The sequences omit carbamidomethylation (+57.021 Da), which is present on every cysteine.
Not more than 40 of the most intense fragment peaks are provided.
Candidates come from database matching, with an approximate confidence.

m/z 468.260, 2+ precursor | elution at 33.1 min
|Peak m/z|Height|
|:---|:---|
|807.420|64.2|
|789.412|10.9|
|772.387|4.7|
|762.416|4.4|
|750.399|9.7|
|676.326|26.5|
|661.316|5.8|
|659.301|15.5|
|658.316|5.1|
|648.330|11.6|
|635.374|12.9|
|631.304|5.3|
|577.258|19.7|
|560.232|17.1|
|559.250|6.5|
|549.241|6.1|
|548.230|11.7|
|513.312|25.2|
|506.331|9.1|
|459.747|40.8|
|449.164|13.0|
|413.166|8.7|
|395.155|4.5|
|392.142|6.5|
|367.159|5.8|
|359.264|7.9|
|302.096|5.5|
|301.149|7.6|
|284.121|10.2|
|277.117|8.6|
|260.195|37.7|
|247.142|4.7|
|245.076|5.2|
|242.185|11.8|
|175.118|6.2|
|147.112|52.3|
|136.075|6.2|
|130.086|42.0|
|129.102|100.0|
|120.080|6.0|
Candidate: KGDEFVLK (99%)
Mods: none
Theoretical neutral mass: 934.5124 Da
Intensity explained: 88%
Bond coverage: 7 of 7
Neutral mass: 934.505 Da
Order taken from the database: none
Marked peaks: 120.080 = F immonium, 129.102 = y1-18, 130.086 = y1-17, 147.112 = y1, 242.185 = y2-18, 245.076 = internal-DE, 247.142 = internal-FV, 260.195 = y2, 277.117 = internal-EF, 284.121 = b3-17, 301.149 = b3, 302.096 = internal-GDE, 359.264 = y3, 392.142 = internal-DEF, 413.166 = b4-17, 449.164 = internal-GDEF, 459.747 = p-17^2+, 506.331 = y4, 559.250 = b5-18, 560.232 = b5-17, 577.258 = b5, 635.374 = y5, 648.330 = a6, 658.316 = b6-18, 659.301 = b6-17, 676.326 = b6, 750.399 = y6, 772.387 = b7-17, 789.412 = b7, 807.420 = y7

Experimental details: Sample source (organism): Homo sapiens. Spectra were acquired by HCD fragmentation.